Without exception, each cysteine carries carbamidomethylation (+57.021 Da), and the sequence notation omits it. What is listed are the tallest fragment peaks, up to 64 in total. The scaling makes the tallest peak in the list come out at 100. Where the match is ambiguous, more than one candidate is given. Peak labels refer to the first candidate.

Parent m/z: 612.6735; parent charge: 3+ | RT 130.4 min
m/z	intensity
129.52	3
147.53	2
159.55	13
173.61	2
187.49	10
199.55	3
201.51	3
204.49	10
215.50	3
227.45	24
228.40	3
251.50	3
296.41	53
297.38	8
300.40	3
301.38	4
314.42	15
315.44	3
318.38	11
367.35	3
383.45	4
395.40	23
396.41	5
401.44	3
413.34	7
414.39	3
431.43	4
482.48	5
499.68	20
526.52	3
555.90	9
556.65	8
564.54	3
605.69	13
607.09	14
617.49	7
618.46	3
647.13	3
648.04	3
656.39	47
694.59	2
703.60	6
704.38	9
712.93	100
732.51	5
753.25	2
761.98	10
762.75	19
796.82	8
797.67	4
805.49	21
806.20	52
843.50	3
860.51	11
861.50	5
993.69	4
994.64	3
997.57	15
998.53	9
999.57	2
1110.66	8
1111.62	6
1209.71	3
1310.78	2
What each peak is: y2 204.49 | b2 227.45 | b3-H2O 296.41 | y3-NH3 301.38 | b3 314.42 | y3 318.38 | b4-H2O 395.40 | b4-H2O iso1 396.41 | y4 431.43 | y8^2 499.68 | b5 526.52 | y9^2 555.90 | y10^2 605.69 | prec-H2O^3 607.09 | y5 617.49 | y5 iso1 618.46 | b12-H2O^2 694.59 | y6 732.51 | y13^2 761.98 | y14^2 805.49 | y7-NH3 843.50 | y7 860.51 | y7 iso1 861.50 | y8 997.57 | y8 iso1 998.53 | y9 1110.66 | y9 iso1 1111.62 | y10 1209.71 | y11 1310.78
Interpretation: [+27.9949]-VVSVLTVLHQDWLNGK
Reliability: fairly confident
Modified residues: formylation on the N-terminus
Chemical formula: C84H134N22O24
Theoretical neutral mass: 1834.9941 Da
Bonds covered: 12 of 15
Measured neutral mass: 1834.999 Da
Residues the ladder does not order: V1-V2, V4-L5, G15-K16

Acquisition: In terms of species, the sample is from Homo sapiens. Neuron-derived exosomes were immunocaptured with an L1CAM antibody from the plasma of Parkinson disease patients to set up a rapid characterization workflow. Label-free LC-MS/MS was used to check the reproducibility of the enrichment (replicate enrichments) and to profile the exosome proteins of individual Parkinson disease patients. Plasma was cleared by centrifugation and L1CAM/CD171 exosomes were captured on antibody-coated ELISA plates. Exosomes were lysed in SDS, reduced, alkylated and digested with Trypsin/Lys-C on S-trap micro filters. Easy-nLC 1000 with a 50 cm C18 EASY-Spray column and an Orbitrap Fusion, label-free. Sample conditions: material: neuron-derived exosomes from blood plasma; clinical group: Parkinson disease; extract: L1CAM immunocapture, S-trap tryptic digest. Proteins were subjected to digestion with trypsin. Spectra from Orbitrap Fusion, fragmentation method HCD. MS2 resolution: low (0.5 m/z tolerance).